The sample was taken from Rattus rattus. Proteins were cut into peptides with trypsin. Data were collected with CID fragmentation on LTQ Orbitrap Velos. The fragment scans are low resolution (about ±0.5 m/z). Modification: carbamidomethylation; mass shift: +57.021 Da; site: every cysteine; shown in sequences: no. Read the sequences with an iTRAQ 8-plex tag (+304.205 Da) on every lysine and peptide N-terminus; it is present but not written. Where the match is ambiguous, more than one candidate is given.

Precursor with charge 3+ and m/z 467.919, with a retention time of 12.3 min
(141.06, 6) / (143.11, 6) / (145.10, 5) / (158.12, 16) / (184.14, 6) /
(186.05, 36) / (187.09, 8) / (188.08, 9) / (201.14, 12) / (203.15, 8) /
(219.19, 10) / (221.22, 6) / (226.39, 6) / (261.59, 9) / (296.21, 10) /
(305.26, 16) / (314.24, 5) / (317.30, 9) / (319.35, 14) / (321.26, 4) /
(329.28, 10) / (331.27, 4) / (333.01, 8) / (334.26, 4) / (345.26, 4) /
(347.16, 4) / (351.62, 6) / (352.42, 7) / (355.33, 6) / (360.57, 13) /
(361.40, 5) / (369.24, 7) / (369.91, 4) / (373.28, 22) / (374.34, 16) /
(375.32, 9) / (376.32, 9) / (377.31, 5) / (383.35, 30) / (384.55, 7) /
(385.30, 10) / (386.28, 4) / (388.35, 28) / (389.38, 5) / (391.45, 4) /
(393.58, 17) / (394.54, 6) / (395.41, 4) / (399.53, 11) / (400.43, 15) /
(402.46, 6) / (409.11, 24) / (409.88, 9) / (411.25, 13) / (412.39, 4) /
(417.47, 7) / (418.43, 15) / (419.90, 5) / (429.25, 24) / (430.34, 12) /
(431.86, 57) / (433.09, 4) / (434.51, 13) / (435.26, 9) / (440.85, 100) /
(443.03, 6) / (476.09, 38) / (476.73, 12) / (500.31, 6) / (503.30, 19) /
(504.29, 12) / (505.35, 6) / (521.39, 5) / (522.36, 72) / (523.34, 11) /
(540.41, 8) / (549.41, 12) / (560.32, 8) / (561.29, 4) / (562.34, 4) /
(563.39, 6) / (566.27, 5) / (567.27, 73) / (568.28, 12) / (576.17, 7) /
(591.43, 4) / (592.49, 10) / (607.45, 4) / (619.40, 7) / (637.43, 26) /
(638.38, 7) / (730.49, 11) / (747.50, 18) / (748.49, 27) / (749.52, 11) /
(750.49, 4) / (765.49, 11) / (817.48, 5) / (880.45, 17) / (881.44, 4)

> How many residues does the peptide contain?
The peptide is 7 residues long.

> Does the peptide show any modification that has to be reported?
Yes, this peptide has oxidation on M1.

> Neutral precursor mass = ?
1400.735 Da, obtained as 3 × (m/z − 1.00728).

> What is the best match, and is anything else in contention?
M[Oxidation]DPTDAK [0.98]

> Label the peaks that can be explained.
ion	m/z
y3(2+)	319.35
y4(2+)	369.91
b4(2+)	383.35
y5(2+)	418.43
b5-H2O(2+)	431.86
b5(2+)	440.85
y6(2+) or b6(2+)	476.09
y2	522.36
y2+i	523.34
b2	567.27
b2+i	568.28
y3-H2O	619.40
y3	637.43
y3+i	638.38
b4	765.49
b5	880.45
b5+i	881.44

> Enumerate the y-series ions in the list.
y2, y3, y4 and y5.

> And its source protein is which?
Hsp90 co-chaperone Cdc37 (Cdc37, Q63692, Rattus norvegicus), residues 325 to 331.

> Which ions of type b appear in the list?
b2, b4 and b5.